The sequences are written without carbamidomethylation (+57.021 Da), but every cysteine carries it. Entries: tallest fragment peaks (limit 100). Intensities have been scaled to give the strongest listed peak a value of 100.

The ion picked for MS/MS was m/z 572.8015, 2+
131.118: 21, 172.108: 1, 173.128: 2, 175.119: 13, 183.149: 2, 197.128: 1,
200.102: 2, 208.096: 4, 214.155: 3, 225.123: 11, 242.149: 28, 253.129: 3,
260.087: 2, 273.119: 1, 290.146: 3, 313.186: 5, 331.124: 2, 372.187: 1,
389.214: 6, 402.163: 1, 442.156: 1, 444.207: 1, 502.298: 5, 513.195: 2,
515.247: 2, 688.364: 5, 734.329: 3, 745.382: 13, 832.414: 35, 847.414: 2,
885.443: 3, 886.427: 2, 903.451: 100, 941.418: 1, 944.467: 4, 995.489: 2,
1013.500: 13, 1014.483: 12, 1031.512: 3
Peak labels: 175.119 -> y1 +R, 290.146 -> y2 +D, 389.214 -> y3 +V, 502.298 -> y4 +L, 688.364 -> y6 +DA, 745.382 -> y7 +G, 832.414 -> y8 +S, 903.451 -> y9 +A, 1031.512 -> y10 +Q, 242.149 -> b2 +LQ, 313.186 -> b3 +A, 273.119 -> y2-NH3, 372.187 -> y3-NH3, 885.443 -> y9-H2O, 886.427 -> y9-NH3, 1013.500 -> y10-H2O, 1014.483 -> y10-NH3, 225.123 -> b2-NH3, 214.155 -> a2, 172.108 -> internal QA-CO, 200.102 -> internal QA, 260.087 -> internal SGD, 331.124 -> internal ASGD
Interpretation: LQASGDALVDR
Match probability: 99%
Calculated mass: 1143.5884 Da
Backbone bonds with an ion: 9 of 10
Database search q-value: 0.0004
Observed mass: 1143.588 Da
Residues whose order the peaks leave open: D6-A7

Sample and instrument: Protease used: trypsin. Note that the instrument was Orbitrap Fusion Lumos.